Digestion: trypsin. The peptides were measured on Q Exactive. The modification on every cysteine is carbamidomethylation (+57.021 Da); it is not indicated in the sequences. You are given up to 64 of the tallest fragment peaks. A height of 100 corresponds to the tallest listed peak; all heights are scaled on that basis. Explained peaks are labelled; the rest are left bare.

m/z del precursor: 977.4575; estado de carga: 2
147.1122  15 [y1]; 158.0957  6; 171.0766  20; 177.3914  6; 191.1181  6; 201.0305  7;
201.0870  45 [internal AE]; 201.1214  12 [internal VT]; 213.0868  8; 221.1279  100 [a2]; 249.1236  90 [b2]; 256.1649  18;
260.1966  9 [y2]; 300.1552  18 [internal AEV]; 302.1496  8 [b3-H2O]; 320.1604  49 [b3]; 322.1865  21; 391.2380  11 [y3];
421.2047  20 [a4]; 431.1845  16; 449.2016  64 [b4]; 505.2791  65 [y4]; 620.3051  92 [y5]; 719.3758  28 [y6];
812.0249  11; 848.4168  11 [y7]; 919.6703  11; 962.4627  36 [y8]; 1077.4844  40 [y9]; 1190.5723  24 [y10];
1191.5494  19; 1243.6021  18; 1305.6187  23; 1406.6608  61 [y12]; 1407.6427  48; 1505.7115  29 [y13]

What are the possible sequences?
TFAEVTDLDNEVN(+0.98)NMLK [very likely]

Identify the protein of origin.
Laminin subunit gamma-1 (LAMC1, P11047), residues 1450 to 1466.

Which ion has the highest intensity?
m/z 221.1279 is identified as a2, representing the first 2 residues (TF), charge 1+, minus CO.